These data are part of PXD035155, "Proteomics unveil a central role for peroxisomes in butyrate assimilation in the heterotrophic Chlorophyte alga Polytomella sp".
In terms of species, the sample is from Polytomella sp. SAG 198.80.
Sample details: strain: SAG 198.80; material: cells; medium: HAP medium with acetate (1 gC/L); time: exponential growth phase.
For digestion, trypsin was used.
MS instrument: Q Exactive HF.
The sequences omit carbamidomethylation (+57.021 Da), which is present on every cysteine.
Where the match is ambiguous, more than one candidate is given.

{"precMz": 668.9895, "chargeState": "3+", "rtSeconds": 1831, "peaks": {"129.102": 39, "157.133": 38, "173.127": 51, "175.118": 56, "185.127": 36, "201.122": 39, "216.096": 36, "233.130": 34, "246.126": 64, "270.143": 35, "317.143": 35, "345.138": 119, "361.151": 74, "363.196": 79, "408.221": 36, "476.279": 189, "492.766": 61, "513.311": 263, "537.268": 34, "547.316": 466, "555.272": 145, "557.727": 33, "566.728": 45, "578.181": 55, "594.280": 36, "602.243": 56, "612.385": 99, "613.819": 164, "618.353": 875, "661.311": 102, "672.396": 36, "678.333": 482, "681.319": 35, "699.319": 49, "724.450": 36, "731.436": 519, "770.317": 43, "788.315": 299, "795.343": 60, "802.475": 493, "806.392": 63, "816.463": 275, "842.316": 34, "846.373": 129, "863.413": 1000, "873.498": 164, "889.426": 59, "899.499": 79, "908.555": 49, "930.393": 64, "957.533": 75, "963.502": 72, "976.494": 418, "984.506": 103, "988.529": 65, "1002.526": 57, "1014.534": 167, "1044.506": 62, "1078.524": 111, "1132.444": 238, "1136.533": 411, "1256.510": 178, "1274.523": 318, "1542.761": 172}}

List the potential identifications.
TGGEPLGSM(+15.99)GNDAALAALSTR - very high

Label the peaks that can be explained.
int. AL-CO	157.133
int. LS-CO	173.127
y1+	175.118
int. AL	185.127
int. LS	201.122
b3+	216.096
a4+	317.143
b4+	345.138
y3+	363.196
y4+	476.279
b6-H2O+	537.268
y5+	547.316
b6+	555.272
b7-H2O+	594.280
y6+	618.353
b8-H2O+	681.319
y7+	731.436
y8+	802.475
y10+	988.529
b12+	1132.444
b14-H2O+	1256.510
b14+	1274.523

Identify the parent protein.
Glutamine amidotransferase type-2 domain-containing protein (PPAR00522_LOCUS19650, A0A7S0VRE8, Polytomella parva), residues 592 to 612 (shared; other genes: 2).

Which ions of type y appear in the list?
y1, y3, y4, y5, y6, y7, y8 and y10.

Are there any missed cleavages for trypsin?
It has none.

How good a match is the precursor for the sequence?
Against the calculated m/z of 668.9933, the error is -5.8 ppm.